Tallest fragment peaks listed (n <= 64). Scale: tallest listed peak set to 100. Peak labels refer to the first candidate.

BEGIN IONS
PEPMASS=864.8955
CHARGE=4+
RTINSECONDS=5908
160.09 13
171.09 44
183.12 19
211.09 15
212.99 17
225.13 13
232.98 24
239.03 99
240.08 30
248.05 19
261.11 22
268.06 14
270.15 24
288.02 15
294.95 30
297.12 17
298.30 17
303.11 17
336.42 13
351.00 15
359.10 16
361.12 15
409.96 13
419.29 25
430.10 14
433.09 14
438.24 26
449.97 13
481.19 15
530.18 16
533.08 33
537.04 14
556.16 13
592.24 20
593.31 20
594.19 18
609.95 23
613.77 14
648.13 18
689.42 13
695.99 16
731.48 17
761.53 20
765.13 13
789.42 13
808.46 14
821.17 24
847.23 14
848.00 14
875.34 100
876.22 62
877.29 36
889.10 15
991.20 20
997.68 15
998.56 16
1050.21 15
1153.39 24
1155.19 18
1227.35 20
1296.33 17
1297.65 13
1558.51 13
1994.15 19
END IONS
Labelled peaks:
b2 171.09
b3 270.15
y2 303.11
y6++ 438.24
y4 592.24
y6 875.34
y6 13C 876.22
y8 1153.39
y20++ 1227.35
Ranked matches: {"VAVVC(cam)YGGTPYSPITSSC(cam)FDAAYDPWC(cam)EKR": "90%"}
PTMs: carbamidomethylation on C5, carbamidomethylation on C18 and carbamidomethylation on C27 | Elemental formula: C153H222N38O48S3 | Intensity explained: 24% | Source protein: Uncharacterized protein ORF127 (ORF127, F1D1F0)

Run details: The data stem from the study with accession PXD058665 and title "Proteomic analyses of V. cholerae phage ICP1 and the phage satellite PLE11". The study covers Vibrio cholerae O1 biovar El Tor str. N16961 and Vibrio phage ICP1_2006_E. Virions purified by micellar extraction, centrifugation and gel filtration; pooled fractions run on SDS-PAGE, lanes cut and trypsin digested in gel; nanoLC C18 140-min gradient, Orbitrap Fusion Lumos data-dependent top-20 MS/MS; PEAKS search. Sample conditions: strain: ICP1_2006_Dha_E deltaCRISPR deltacas2-3; material: purified ICP1 virions; genotype: PLE-negative host; treatment: infection with ICP1_2006_Dha_E deltaCRISPR deltacas2-3 at MOI 2.5. Digestion of the proteins employed trypsin. Spectra from Orbitrap Fusion Lumos, fragmentation method HCD. Low-resolution MS/MS; allow 0.5 m/z on fragment masses.